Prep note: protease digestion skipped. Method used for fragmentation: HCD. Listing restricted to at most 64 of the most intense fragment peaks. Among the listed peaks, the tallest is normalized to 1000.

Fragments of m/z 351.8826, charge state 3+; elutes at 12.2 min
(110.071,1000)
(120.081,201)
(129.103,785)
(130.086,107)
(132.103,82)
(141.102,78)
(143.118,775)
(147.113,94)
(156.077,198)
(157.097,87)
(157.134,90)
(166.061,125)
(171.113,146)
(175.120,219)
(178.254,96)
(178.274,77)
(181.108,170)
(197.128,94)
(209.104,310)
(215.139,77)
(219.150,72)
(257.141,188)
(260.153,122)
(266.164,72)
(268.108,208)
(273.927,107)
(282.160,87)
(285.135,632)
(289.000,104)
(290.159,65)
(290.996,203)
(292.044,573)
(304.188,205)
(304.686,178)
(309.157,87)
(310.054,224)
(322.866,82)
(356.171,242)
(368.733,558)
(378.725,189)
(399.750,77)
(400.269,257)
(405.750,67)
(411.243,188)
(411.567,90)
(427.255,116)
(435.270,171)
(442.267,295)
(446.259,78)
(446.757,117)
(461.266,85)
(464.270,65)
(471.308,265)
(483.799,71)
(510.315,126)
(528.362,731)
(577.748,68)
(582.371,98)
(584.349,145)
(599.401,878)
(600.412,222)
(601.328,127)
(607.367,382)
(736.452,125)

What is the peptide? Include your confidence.
#1 AVFHAPKRK | 0.99

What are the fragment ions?
imm(H) 110.071 | imm(F) 120.081 | y1-H2O 129.103 | y1-NH3 130.086 | a2 143.118 | y1 147.113 | b2 171.113 | internal-FHA 356.171 | y6++ 368.733 | y7++ 442.267 | y4 528.362 | y5-NH3 582.371 | y5 599.401 | y6 736.452

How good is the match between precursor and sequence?
Calculated m/z: 351.8821; error: +1.6 ppm.

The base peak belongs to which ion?
The ion imm(H) accounts for m/z 110.071: the immonium ion of histidine.